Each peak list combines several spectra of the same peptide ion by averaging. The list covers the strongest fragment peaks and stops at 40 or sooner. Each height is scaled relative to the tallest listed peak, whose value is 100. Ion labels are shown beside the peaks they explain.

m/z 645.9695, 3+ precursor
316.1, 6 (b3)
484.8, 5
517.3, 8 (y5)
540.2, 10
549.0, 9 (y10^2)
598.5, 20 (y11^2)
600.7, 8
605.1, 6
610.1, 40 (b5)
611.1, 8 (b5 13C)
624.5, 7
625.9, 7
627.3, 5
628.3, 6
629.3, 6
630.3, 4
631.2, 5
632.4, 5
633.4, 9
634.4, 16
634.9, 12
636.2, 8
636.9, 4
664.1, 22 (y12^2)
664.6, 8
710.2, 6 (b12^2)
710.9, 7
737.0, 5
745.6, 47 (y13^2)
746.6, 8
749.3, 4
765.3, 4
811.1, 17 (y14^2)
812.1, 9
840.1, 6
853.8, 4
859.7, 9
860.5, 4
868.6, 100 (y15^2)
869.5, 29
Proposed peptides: {"AEDMYMVQSHQVATPTK": 0.99}
Modifications: none
Calculated mass: 1934.8866 Da
Bonds covered: 7 of 16
Species: Rattus norvegicus
Order taken from the database: A1-E2, Q8-V12, A13-K17

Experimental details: Sample: Rattus norvegicus. Fragmentation technique: CID. The fragment scans are low resolution (about ±0.5 m/z).